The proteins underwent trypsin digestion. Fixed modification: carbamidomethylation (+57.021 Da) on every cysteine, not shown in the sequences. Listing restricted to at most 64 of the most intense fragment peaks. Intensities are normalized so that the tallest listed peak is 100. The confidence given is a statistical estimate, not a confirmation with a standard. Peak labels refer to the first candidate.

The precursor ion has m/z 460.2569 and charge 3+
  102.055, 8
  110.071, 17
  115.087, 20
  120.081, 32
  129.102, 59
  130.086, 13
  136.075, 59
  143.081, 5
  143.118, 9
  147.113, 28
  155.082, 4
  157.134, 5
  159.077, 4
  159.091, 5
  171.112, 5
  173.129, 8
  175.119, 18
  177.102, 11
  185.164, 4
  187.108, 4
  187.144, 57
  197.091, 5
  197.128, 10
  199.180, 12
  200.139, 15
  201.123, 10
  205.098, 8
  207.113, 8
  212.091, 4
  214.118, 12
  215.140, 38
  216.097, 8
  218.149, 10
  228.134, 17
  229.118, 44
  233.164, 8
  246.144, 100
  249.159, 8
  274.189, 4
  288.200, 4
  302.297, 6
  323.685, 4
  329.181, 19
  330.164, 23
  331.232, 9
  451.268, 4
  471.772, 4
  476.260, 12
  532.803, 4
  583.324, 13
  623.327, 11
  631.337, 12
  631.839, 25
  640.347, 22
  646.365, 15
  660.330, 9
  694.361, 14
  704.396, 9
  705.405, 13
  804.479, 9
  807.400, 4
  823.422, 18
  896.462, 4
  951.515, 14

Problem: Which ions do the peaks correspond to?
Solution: 102.055 (Imm-E), 129.102 (y1-H2O), 130.086 (y1-NH3), 136.075 (Imm-Y), 147.113 (y1), 197.091 (b2-NH3), 200.139 (y2-H2O), 201.123 (y2-NH3), 214.118 (b2), 218.149 (y2), 329.181 (internal NTL), 331.232 (y3), 476.260 (y8++), 532.803 (y9++), 583.324 (y10++), 631.337 (y11-H2O++), 631.839 (y11-NH3++), 640.347 (y11++), 823.422 (y7), 951.515 (y8)

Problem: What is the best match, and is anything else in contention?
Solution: {"VNTLKEAYELAK": "very high, 99%"}

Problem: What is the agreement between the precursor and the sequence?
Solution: The error is -1.1 ppm, given a calculated m/z of 460.2574.